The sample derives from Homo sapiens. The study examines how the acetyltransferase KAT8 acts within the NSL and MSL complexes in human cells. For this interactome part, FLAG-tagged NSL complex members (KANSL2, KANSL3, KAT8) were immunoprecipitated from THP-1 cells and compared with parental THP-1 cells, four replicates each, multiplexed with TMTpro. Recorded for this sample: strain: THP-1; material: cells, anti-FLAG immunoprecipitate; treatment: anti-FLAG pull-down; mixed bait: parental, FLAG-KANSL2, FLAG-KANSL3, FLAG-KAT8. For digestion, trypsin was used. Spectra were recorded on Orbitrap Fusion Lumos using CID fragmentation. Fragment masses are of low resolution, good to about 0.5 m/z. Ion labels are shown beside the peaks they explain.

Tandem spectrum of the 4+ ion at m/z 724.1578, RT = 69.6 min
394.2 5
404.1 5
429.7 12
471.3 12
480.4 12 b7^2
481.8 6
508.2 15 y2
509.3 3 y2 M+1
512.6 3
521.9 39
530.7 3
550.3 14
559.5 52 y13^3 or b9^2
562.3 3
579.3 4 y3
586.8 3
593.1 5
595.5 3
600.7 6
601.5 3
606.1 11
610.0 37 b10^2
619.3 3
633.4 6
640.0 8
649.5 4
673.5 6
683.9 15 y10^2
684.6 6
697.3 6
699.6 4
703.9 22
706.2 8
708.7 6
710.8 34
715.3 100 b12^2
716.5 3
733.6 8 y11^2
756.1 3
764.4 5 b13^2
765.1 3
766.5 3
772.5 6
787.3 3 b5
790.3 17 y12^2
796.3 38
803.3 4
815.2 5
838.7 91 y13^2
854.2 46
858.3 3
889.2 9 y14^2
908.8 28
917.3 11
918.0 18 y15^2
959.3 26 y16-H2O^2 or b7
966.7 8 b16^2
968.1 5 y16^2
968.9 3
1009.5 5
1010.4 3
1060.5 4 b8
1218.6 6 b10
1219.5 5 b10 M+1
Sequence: [TMTpro]-VTGPQATTGTPLVTM[Oxidation]RPASQAGK[TMTpro]
Match confidence: almost certain, 99%
Chemical formula: C112[13C]14H215N31[15N]4O39S; Protein: Host cell factor 1 (HCFC1, P51610); Organism: Homo sapiens